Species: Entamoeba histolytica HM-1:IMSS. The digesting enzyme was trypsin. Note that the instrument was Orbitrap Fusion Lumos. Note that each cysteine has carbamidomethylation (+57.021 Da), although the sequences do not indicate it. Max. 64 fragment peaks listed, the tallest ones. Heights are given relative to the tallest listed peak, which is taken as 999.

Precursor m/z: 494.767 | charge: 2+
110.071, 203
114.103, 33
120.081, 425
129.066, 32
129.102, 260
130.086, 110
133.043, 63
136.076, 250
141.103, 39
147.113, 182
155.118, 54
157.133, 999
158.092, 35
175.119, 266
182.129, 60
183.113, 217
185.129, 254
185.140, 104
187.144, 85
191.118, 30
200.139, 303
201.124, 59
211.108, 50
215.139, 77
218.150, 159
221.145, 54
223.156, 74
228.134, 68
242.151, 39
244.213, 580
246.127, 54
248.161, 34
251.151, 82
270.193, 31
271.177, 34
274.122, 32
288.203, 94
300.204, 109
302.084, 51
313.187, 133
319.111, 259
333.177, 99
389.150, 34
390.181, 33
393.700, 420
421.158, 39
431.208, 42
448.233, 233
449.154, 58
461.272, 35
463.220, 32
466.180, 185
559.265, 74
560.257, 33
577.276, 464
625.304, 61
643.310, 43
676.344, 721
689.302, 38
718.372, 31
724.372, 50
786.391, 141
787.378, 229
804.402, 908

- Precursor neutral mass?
  Applying (m/z − 1.00728) × 2 yields 987.519 Da.

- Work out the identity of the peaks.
  y1: 175.12
y2: 288.20
y3: 448.23
y4: 577.28
y5: 676.34
y6: 804.40
b2: 185.13
b3: 313.19
y1-NH3: 158.09
y2-H2O: 270.19
y2-NH3: 271.18
y3-NH3: 431.21
y4-H2O: 559.27
y6-H2O: 786.39
y6-NH3: 787.38
y6-H2O^2+: 393.70
a2: 157.13
internal QV-CO: 200.14
internal QV: 228.13
internal IQ: 242.15
internal CL-CO: 246.13
internal CL: 274.12
internal VEC: 389.15
immonium C(cam): 133.04

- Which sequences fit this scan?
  {"AIQVECLR": "very strong"}

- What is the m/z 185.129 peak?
  Identity of m/z 185.129: b2 - the first 2 residues (AI), charge 1+.

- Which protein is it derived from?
  nucleoside-diphosphate kinase (EHI_104360, C4LZ47), residues 102 to 109.